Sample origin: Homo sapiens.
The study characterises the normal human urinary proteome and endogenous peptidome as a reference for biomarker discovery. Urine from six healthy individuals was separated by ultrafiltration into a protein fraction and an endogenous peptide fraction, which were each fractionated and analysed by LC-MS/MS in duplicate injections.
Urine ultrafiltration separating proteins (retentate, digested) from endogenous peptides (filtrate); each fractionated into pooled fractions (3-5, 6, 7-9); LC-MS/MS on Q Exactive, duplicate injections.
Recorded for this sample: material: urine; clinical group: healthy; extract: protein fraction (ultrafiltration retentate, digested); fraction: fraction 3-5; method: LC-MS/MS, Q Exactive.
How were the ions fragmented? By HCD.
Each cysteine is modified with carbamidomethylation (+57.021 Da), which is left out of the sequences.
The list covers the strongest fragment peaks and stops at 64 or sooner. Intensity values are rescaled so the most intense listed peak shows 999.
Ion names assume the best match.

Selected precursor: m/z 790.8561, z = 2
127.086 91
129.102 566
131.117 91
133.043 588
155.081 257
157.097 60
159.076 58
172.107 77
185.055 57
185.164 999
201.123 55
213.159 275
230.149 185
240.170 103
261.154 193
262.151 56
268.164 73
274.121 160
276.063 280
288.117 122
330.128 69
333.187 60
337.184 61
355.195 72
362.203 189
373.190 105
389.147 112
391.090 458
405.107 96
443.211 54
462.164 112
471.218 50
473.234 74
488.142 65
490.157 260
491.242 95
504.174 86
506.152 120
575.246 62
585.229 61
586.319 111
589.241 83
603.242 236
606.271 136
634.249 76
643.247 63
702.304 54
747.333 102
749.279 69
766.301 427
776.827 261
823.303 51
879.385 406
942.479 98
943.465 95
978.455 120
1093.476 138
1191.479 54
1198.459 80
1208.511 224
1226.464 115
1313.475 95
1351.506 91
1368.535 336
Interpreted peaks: 133.043 (imm C(cam)), 185.164 (a2), 213.159 (b2), 230.149 (int(TK)), 261.154 (y2), 274.121 (int(LC)), 276.063 (int(CD)), 330.128 (int(DDV)), 362.203 (y3), 373.190 (b3), 389.147 (int(LCD)), 391.090 (int(CDD)), 405.107 (int(CDE)), 443.211 (int(DDVI)), 473.234 (y4-18), 490.157 (int(CDDV)), 491.242 (y4), 504.174 (int(LCDD)), 506.152 (int(CDET)), 575.246 (a5), 585.229 (b5-18), 589.241 (y5-17), 603.242 (b5), 606.271 (y5), 702.304 (b6), 749.279 (y6-17), 766.301 (y6), 879.385 (y7), 978.455 (y8), 1093.476 (y9), 1191.479 (y10-17), 1208.511 (y10), 1351.506 (y11-17), 1368.535 (y11)
Candidates, best first:
1. VLCDDVICDETKN	0.90
Error: +7.5 ppm | Bonds covered: 10 of 12 | Protein match: Collagen alpha-1(I) chain (COL1A1, P02452) | Organism: Homo sapiens | Order taken from the database: V1-L2, K12-N13